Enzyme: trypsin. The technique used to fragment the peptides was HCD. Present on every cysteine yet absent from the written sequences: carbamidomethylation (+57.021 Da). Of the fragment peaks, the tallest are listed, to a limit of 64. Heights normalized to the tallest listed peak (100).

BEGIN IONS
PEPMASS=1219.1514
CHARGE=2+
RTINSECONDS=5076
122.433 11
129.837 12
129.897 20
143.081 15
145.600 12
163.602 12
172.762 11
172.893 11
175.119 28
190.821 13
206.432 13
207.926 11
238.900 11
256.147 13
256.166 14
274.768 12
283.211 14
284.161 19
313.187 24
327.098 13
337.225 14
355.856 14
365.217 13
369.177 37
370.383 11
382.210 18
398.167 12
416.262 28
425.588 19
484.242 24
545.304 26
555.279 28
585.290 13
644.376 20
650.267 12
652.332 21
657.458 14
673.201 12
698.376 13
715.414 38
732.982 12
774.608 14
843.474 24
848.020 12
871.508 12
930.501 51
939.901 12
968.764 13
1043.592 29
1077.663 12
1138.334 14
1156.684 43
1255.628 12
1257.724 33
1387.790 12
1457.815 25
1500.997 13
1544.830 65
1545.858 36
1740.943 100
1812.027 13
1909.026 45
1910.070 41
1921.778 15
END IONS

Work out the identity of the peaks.
  1740.943 y16
  1544.830 y14
  930.501 y8
  1909.026 y18
  1156.684 y10
  715.414 y6
  1257.724 y11
  1043.592 y9
  175.119 y1
  416.262 y3
  545.304 y4
  1457.815 y13
  843.474 y7
  484.242 int PVSAE
  313.187 b3
  644.376 y5
  284.161 int PVS
  382.210 b4-H2O
  143.081 b1
  256.166 b2
  585.290 int PVSAET
  365.217 int PAPV
  698.376 y6-NH3

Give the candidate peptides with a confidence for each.
(carb)-VLGSEPAPVSAETLLSQAVEQLR
Assignment confidence: 0.99

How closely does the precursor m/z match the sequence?
With a calculated m/z of 1219.1503, the error comes to +0.9 ppm.

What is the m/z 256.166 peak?
The signal at m/z 256.166 is annotated b2: the first 2 residues (VL), charge 1+.